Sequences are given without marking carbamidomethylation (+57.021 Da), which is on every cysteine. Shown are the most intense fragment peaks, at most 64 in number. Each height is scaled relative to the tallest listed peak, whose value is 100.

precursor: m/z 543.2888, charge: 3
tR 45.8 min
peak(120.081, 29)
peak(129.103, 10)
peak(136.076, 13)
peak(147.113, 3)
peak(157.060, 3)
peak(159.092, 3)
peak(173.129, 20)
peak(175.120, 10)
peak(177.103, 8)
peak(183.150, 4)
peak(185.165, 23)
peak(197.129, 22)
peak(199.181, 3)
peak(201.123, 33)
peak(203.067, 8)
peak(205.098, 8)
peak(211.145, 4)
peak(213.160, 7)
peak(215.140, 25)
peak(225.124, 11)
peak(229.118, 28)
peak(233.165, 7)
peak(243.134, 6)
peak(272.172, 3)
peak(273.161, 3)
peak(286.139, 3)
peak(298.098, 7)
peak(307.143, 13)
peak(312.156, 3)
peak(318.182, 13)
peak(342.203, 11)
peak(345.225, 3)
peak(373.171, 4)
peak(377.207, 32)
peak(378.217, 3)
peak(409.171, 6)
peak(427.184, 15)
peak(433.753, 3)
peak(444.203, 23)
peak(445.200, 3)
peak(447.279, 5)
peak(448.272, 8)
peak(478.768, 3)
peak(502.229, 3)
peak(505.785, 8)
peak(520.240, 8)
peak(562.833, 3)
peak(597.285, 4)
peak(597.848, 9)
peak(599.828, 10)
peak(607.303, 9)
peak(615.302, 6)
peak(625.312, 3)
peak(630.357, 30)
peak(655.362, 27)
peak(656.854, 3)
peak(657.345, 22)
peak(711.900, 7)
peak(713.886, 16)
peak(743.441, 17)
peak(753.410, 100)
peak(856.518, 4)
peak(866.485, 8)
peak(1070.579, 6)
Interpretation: ELSDLGFIPLVHCK
Estimated probability: 99%
Modifications: only the fixed ones
Elemental formula: C74H118N18O21S
Calculated monoisotopic mass: 1626.8440 Da
Mass error: +0.4 ppm
Intensity explained: 44%
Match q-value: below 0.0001
Peak labels: 147.11 y1, 307.14 y2, 444.20 y3, 753.41 y6, 377.21 y6++, 866.49 y7, 433.75 y7++, 1070.58 y9, 243.13 b2, 445.20 b4, 615.30 b6, 129.10 y1-H2O, 225.12 b2-H2O, 312.16 b3-H2O, 427.18 b4-H2O, 597.29 b6-H2O, 215.14 a2, 286.14 internal-DLG, 318.18 internal-LGF, 373.17 internal-SDLG, 607.30 internal-PLVHC, 120.08 imm F

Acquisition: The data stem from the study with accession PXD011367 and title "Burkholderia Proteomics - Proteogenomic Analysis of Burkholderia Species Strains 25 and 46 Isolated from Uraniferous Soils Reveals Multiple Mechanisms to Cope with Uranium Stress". The specimen is from Burkholderia sp. H5.7(2011). Sample conditions: strain: SRS-46; genome: SAMN08567954; material: cells; treatment: untreated (no uranium); dose: 0 µM uranium; time: 1 day; medium: 4 M medium with 0.04% yeast extract. Proteolysis was carried out with trypsin. Acquisition was done on Q Exactive.